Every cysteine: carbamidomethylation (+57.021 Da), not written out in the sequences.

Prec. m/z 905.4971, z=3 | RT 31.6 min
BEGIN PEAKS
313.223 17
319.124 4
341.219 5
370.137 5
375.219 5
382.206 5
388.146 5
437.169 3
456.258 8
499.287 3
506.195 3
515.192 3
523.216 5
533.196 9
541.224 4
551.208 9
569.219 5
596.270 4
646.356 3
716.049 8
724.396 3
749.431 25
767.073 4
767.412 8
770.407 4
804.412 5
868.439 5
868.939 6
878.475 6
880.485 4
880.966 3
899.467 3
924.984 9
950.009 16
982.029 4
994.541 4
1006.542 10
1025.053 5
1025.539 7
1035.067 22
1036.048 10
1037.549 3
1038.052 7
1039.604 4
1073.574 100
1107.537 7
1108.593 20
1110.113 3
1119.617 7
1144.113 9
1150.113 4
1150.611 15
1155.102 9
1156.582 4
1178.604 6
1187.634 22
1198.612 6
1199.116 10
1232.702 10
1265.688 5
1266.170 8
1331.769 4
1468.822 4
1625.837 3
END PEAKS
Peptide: LAGVSAFGISGTNAHVILQEPPVPSPR (confident, 99%)
Modified residues: none | Share of listed intensity explained: 37% | Protein: Polyketide synthase (MXAN_4528, Q1D3S7) | Position in protein: 443-469 | Neutral mass: 2713.469 Da | Order not fixed by the main ion series: L1-A2, G3-V4, G8-I9, S10-A14, P21-V23, P24-R27
Interpreted peaks:
- 313.223: a4
- 341.219: b4
- 375.219: y7^2
- 456.258: y4
- 499.287: b6
- 646.356: b7
- 749.431: y7
- 878.475: y8
- 950.009: y18^2
- 1006.542: y9
- 1035.067: y20^2
- 1108.593: y21^2
- 1119.617: y10
- 1144.113: y22^2
- 1187.634: y23^2
- 1232.702: y11
- 1265.688: y25^2
- 1331.769: y12
- 1468.822: y13

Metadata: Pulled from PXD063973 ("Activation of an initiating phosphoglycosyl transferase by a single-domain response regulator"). The biological material was derived from Myxococcus xanthus DK 1622. Protein cleavage by trypsin. Spectra were acquired by HCD fragmentation; the instrument was Orbitrap Exploris 480.